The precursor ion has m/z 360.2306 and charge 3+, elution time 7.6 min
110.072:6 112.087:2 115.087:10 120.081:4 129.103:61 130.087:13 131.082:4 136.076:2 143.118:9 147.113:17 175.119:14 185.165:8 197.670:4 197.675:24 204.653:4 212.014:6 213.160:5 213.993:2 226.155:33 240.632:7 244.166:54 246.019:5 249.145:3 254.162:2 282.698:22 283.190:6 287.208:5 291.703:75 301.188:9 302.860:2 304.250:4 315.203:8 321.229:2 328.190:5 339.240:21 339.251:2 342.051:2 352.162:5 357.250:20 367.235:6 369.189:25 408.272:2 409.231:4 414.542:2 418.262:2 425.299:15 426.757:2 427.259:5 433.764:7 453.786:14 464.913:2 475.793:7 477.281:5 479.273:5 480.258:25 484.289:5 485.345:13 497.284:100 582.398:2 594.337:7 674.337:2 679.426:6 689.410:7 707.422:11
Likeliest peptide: KPRDPKIPK, 0.99
Elemental formula: C49H87N15O12; Explained intensity: 66%; Cleavages seen: 7 of 8; Species: Homo sapiens; Observed mass: 1077.670 Da; Order taken from the database: R3-D4
Ion assignments:
110.072 6 ?
112.087 2 imm. R-NH3
115.087 10 ?
120.081 4 ?
129.103 61 y1-H2O
130.087 13 y1-NH3
131.082 4 ?
136.076 2 ?
143.118 9 ?
147.113 17 y1
175.119 14 ?
185.165 8 ?
197.670 4 ?
197.675 24 ?
204.653 4 ?
212.014 6 ?
213.160 5 ?
213.993 2 ?
226.155 33 b2
240.632 7 b4-NH3^2+
244.166 54 y2
246.019 5 ?
249.145 3 b4^2+
254.162 2 internal PR
282.698 22 ?
283.190 6 y5-NH3^2+
287.208 5 ?
291.703 75 y5^2+
301.188 9 ?
302.860 2 ?
304.250 4 ?
315.203 8 ?
321.229 2 ?
328.190 5 ?
339.240 21 y3-H2O
339.251 2 ?
342.051 2 ?
352.162 5 ?
357.250 20 y3
367.235 6 ?
369.189 25 internal PRD
408.272 2 ?
409.231 4 ?
414.542 2 ?
418.262 2 b7^2+
425.299 15 ?
426.757 2 ?
427.259 5 ?
433.764 7 ?
453.786 14 ?
464.913 2 ?
475.793 7 y8^2+
477.281 5 ?
479.273 5 b4-H2O
480.258 25 b4-NH3
484.289 5 ?
485.345 13 y4
497.284 100 b4
582.398 2 y5
594.337 7 b5
674.337 2 ?
679.426 6 ?
689.410 7 ?
707.422 11 internal PRDPKI

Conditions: The sample comes from Homo sapiens. Recorded for this sample: strain: HEK293; material: cells; fraction: 10. For digestion, trypsin was used. Tandem mass spectra were obtained by HCD.